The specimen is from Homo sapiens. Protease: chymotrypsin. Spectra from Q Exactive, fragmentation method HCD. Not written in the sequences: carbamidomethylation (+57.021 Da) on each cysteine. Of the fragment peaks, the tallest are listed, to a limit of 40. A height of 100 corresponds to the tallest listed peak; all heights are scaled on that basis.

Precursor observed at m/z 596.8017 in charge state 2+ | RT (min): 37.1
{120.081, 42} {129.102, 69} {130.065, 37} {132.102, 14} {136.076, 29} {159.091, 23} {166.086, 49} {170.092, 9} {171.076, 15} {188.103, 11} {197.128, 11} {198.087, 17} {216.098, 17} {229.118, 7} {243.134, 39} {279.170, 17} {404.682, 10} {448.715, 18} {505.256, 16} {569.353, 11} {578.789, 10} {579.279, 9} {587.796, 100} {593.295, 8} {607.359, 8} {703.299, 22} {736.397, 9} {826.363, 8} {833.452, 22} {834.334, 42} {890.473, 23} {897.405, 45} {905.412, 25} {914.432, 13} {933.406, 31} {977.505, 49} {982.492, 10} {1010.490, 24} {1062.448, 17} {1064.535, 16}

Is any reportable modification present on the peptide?
No, nothing to report.

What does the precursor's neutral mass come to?
Neutral mass: 1191.589 Da; formula: (m/z − 1.00728) × 2.

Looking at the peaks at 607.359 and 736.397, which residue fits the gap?
Subtraction gives 129.038, which matches the residue mass of glutamate (E) (129.043).

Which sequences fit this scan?
QSSGPERTALF (prob. 99%)

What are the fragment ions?
y1 at 166.086, y2 at 279.170, y5 at 607.359, y6 at 736.397, y7 at 833.452, y8 at 890.473, y9 at 977.505, y10 at 1064.535, b2 at 216.098, b9 at 914.432, b2-H2O at 198.087, b8-NH3 at 826.363, b9-NH3 at 897.405, b9-H2O 2+ at 448.715, b10-NH3 at 1010.490, b10-H2O 2+ at 505.256, a2 at 188.103, precursor-H2O 2+ at 587.796, F immonium at 120.081

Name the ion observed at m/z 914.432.
m/z 914.432 is due to b9, that is, the first 9 residues (QSSGPERTA), charge 1+.

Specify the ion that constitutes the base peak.
You are looking at precursor-H2O 2+ at m/z 587.796, which corresponds to the whole peptide after loss of water.